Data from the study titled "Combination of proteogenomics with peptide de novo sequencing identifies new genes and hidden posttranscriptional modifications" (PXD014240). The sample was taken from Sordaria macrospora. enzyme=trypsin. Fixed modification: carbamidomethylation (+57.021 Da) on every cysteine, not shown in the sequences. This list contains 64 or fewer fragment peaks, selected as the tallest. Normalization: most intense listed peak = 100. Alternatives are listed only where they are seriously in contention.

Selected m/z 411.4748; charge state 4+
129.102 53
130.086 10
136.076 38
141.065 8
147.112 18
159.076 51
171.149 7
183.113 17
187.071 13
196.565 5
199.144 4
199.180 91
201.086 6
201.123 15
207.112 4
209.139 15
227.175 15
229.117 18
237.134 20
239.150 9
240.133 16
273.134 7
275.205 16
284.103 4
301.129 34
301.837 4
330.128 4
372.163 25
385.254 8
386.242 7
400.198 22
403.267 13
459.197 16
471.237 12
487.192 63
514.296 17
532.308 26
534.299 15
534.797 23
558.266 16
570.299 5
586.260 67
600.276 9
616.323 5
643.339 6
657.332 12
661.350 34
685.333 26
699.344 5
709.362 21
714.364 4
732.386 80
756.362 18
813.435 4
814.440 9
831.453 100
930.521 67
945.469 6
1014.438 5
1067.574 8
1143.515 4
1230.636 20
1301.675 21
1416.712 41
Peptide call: LLDAYHVVAEEQKK (99%)
Modifications: none | Molecular formula: C74H119N19O23 | Explained intensity: 77% | Bonds covered: 12 of 13 | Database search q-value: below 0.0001 | Protein match: Stress-response A/B barrel domain-containing protein (SMACR_02890, A0A8S8ZNL7) | Residues: 27-40 | Protein's organism: Sordaria macrospora | Precursor neutral mass: 1641.870 Da | Order not fixed by the main ion series: none
Assignments: y1-H2O = 129.102; y1-NH3 = 130.086; immonium Y = 136.076; y1 = 147.112; internal DA-CO = 159.076; internal VV-CO = 171.149; internal DA = 187.071; internal VV = 199.144; a2 = 199.180; internal AE = 201.086; internal LD-CO = 201.123; internal HV-CO = 209.139; b2 = 227.175; internal LD = 229.117; internal HV = 237.134; internal YH-CO = 273.134; y2 = 275.205; internal YH = 301.129; internal AEE = 330.128; internal AYH = 372.163; y3-H2O = 385.254; y3-NH3 = 386.242; internal YHV = 400.198; y3 = 403.267; internal AYHV = 471.237; internal DAYH = 487.192; y4-H2O = 514.296; y4 = 532.308; y9^2 = 534.299; y5-H2O = 643.339; y5 = 661.350; y6-H2O = 714.364; y6 = 732.386; y7-H2O = 813.435; y7-NH3 = 814.440; y7 = 831.453; y8 = 930.521; y9 = 1067.574; y10 = 1230.636; y11 = 1301.675; y12 = 1416.712